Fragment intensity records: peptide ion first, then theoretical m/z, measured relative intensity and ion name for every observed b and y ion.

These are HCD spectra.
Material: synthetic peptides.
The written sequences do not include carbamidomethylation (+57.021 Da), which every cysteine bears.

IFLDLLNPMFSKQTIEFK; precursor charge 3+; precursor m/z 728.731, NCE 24
147.113 / 12 y1
261.160 / 453 b2
294.181 / 47 y2
374.244 / 47 b3
423.224 / 12 y3
489.271 / 70 b4
602.355 / 47 b5
678.355 / 116 y11^2
710.389 / 23 b12^2
715.439 / 23 b6
735.376 / 186 y12^2
791.919 / 221 y13^2
848.461 / 163 y14^2
905.974 / 442 y15^2
962.516 / 1000 y16^2
1036.050 / 186 y17^2
1127.609 / 12 y9
1355.703 / 47 y11
1469.746 / 23 y12

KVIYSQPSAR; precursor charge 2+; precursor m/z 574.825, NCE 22
175.119 / 54 y1
228.171 / 408 b2
341.255 / 366 b3
404.701 / 11 y7^2
430.241 / 290 y4
461.243 / 54 y8^2
504.318 / 183 b4
510.777 / 75 y9^2
558.299 / 140 y5
591.350 / 75 b5
645.331 / 398 y6
719.409 / 151 b6
808.395 / 581 y7
921.479 / 1000 y8
974.531 / 22 b9
1020.547 / 484 y9

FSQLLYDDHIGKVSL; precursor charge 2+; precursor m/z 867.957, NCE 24
219.134 / 95 y2
363.166 / 333 b3
446.297 / 48 y4
476.250 / 381 b4
503.319 / 286 y5
589.334 / 286 b5
616.403 / 95 y6
686.877 / 48 y12^2
709.359 / 333 b12^2
750.906 / 190 y13^2
752.398 / 95 b6
753.462 / 143 y7
758.893 / 1000 b13^2
794.422 / 143 y14^2
802.409 / 524 b14^2
983.516 / 238 y9
1119.510 / 95 b9
1146.579 / 619 y10
1232.595 / 190 b10
1259.663 / 381 y11
1372.747 / 143 y12
1417.711 / 95 b12

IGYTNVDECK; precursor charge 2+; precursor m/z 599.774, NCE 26
147.113 / 60 y1
171.113 / 170 b2
307.143 / 170 y2
334.176 / 170 b3
433.190 / 20 y7^2
435.224 / 60 b4
436.186 / 110 y3
514.721 / 390 y8^2
543.232 / 20 y9^2
549.267 / 50 b5
551.213 / 380 y4
648.335 / 60 b6
650.281 / 190 y5
763.362 / 20 b7
764.324 / 480 y6
865.372 / 780 y7
1028.435 / 340 y8
1085.457 / 1000 y9

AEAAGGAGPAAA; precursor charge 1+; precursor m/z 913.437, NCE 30
201.087 / 120 b2
232.129 / 60 y3
272.124 / 290 b3
329.182 / 1000 y4
343.161 / 140 b4
386.203 / 810 y5
400.183 / 110 b5
457.204 / 310 b6
514.262 / 190 y7
528.241 / 440 b7
571.283 / 260 y8
585.263 / 360 b8
642.321 / 100 y9
682.315 / 150 b9
713.358 / 70 y10
753.353 / 550 b10
824.390 / 290 b11

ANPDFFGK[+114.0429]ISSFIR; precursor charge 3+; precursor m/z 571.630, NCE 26
175.119 / 20 y1
186.087 / 210 b2
435.271 / 30 y3
482.782 / 10 y7^2
511.293 / 30 y8^2
522.303 / 70 y4
584.827 / 30 y9^2
609.336 / 210 y5
658.362 / 50 y10^2
715.875 / 30 y11^2
722.420 / 90 y6
764.401 / 1000 y12^2
1021.579 / 30 y8
1168.647 / 10 y9

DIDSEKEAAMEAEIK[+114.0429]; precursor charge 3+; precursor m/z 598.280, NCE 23
229.118 / 270 b2
261.156 / 580 y1
344.145 / 50 b3
374.240 / 360 y2
417.705 / 100 y6^2
444.701 / 30 b8^2
480.219 / 80 b9^2
503.282 / 90 y3
545.740 / 80 b10^2
574.320 / 270 y4
610.261 / 250 b11^2
617.311 / 40 y10^2
645.780 / 110 b12^2
681.832 / 30 y11^2
703.362 / 260 y5
710.301 / 90 b13^2
725.348 / 140 y12^2
766.843 / 60 b14^2
782.862 / 1000 y13^2
817.357 / 70 b7
834.403 / 170 y6
888.395 / 120 b8
905.440 / 60 y7
959.432 / 380 b9
1090.472 / 140 b10
1419.594 / 30 b13

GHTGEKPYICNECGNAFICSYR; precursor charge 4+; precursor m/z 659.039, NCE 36
175.119 / 180 y1
195.088 / 420 b2
293.126 / 20 y4^2
296.135 / 150 b3
338.182 / 60 y2
349.668 / 20 y5^2
425.214 / 230 y3
435.709 / 20 b8^2
482.199 / 100 b5
492.251 / 50 b9^2
572.266 / 60 b10^2
585.245 / 1000 y4
610.294 / 90 b6
629.288 / 70 b11^2
693.809 / 130 b12^2
698.329 / 910 y5
773.824 / 30 b13^2
802.335 / 20 b14^2
845.397 / 480 y6
859.357 / 30 b15^2
870.410 / 30 b8
894.875 / 60 b16^2
916.435 / 160 y7
983.495 / 90 b9
1030.477 / 20 y8
1087.499 / 50 y9
1143.525 / 30 b10

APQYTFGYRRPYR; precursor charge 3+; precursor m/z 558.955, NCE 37
169.097 / 217 b2
175.119 / 253 y1
296.172 / 12 y4^2
297.156 / 48 b3
435.235 / 217 y3
455.754 / 24 y6^2
484.265 / 24 y7^2
557.799 / 96 y8^2
608.323 / 301 y9^2
620.815 / 12 b10^2
669.341 / 181 b11^2
689.854 / 1000 y10^2
750.873 / 24 b12^2
753.884 / 1000 y11^2
802.410 / 181 y12^2